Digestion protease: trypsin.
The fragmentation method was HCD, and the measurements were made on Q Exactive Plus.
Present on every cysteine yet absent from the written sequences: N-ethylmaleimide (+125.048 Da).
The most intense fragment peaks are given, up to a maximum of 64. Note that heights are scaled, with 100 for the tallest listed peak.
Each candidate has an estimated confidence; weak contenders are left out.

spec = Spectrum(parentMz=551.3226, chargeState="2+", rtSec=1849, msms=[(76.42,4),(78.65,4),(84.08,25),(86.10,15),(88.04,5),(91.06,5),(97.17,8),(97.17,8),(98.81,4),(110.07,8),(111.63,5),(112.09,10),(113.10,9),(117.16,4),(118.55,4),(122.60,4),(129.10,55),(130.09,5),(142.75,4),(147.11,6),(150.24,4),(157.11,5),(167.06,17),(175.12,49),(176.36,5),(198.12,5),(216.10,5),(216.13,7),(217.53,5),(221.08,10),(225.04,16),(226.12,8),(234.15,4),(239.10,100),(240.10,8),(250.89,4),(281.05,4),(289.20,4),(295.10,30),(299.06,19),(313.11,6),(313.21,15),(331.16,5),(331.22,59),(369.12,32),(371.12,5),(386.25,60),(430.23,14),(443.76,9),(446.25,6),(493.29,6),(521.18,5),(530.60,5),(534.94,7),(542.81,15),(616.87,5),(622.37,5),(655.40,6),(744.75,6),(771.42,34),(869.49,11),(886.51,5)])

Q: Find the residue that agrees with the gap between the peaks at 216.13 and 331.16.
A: The residue matching the gap of 115.03 is aspartate (D), residue mass 115.03.

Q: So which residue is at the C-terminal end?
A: That is arginine (R).

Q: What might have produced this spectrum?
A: {"SKDVIIDRR": "very strong, 99%"}

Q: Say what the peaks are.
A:
Imm-K-NH3	84.08
Imm-L/I	86.10
Imm-D	88.04
Imm-R-NH3	112.09
y1-H2O	157.11
y1	175.12
b2-H2O	198.12
b2	216.13
y2-H2O	313.21
b3	331.16
y2	331.22
y6^2	386.25
b4	430.23
y7^2	443.76
y3	446.25
precursor-NH3^2	542.81
b7	771.42
y7-NH3	869.49
y7	886.51

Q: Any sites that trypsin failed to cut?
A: 2: after K2 and R8.